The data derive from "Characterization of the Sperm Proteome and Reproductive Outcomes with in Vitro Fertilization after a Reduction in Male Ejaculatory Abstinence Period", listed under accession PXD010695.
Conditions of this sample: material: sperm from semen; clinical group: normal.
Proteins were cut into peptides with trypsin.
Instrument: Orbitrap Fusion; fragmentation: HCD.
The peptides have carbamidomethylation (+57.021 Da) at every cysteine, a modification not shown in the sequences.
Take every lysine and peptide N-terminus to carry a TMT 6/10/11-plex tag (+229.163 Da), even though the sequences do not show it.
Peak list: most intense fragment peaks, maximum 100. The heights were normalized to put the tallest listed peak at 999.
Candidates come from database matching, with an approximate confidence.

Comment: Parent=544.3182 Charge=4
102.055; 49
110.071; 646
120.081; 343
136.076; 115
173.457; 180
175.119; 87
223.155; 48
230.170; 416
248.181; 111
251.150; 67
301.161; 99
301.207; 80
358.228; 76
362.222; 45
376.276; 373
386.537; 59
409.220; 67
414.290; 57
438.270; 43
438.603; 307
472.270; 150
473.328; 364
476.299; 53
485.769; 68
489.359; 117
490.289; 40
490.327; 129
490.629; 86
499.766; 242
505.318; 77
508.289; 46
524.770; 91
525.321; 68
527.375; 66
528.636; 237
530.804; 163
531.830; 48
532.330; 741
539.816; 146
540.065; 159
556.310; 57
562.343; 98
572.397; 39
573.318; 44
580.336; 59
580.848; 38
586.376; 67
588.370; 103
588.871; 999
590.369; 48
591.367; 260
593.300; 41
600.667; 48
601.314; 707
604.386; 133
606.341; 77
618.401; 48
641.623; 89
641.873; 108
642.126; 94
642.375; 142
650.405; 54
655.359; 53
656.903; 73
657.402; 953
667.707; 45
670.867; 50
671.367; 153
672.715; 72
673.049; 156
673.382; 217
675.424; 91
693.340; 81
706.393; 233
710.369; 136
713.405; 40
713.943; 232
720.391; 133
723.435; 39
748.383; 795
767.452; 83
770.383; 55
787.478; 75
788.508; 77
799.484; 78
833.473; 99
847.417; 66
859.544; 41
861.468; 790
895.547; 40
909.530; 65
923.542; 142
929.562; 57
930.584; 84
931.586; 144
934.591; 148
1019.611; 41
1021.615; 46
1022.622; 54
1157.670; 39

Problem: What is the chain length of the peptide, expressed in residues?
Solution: 12 residues long.

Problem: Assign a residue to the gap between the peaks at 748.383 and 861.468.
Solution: Peak-to-peak difference 113.085; matches leucine or isoleucine (L/I), residue mass 113.084.

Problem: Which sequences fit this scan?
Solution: QNEFLHLKDTNK
Estimated probability: 99%

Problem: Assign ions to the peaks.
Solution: 376.276 = y1; 591.367 = y3; 706.393 = y4; 532.330 = y5^2; 588.871 = y6^2; 657.402 = y7^2; 438.603 = y7^3; 713.943 = y8^2; 476.299 = y8^3; 787.478 = y9^2; 525.321 = y9^3; 358.228 = b1; 472.270 = b2; 601.314 = b3; 748.383 = b4; 861.468 = b5; 499.766 = b6^2; 556.310 = b7^2; 490.289 = b8^3; 528.636 = b9^3; 573.318 = a3; 720.391 = a4; 833.473 = a5; 539.816 = prec-H2O^4; 540.065 = prec-NH3^4; 223.155 = int LH-CO; 251.150 = int LH; 586.376 = int LKD; 723.435 = int HLKD; 102.055 = immonium E; 110.071 = immonium H; 120.081 = immonium F; 230.170 = intact tag